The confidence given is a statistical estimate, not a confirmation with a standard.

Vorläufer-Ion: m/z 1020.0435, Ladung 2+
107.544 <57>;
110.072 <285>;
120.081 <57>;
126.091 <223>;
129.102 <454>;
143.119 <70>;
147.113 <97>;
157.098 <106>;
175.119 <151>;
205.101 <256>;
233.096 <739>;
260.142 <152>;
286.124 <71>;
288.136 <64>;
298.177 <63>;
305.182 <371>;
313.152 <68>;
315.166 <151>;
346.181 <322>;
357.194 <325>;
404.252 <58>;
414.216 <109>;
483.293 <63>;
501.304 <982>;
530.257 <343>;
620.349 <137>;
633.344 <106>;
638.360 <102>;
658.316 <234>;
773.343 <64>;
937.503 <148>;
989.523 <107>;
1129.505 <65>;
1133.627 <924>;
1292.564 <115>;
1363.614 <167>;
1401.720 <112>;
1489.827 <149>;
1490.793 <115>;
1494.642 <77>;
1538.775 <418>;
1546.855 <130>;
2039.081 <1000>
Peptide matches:
1) TMLFGPMKPVGLEHPVTGK (confidence 99%)
Formula: C93H151N23O24S2
Calculated monoisotopic mass: 2038.0744 Da
Explained intensity: 78%
Bonds covered: 11 of 18
From protein: Methylenetetrahydrofolate--tRNA-(uracil-5-)-methyltransferase TrmFO (trmFO, P39815)
Residues: 239-257
Observed mass: 2038.072 Da
Order taken from the database: T1-M2, P6-K8, P9-V10, G11-E13, T17-G18
Fragment assignments:
y_1 147.11
y_3 305.18
y_4 404.25
y_5 501.30
y_6 638.36
y_9 937.50
y_11 1133.63
y_14 1489.83
y_15 1546.86
b_2 233.10
b_3 346.18
b_13 1401.72
b_14 1538.78
y_1-H2O 129.10
y_5-H2O 483.29
y_6-H2O 620.35
a_2 205.10
parent 2039.08
int VG 157.10
int MK 260.14
int GPM 286.12
int PVT 298.18
int PMK 357.19
int GPMK 414.22
immonium H 110.07
immonium F 120.08

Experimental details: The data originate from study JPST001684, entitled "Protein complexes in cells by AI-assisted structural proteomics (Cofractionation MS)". Sample: Bacillus subtilis subsp. subtilis str. 168. Experimental condition: strain: 168. Enzyme: trypsin. MS used: Q Exactive.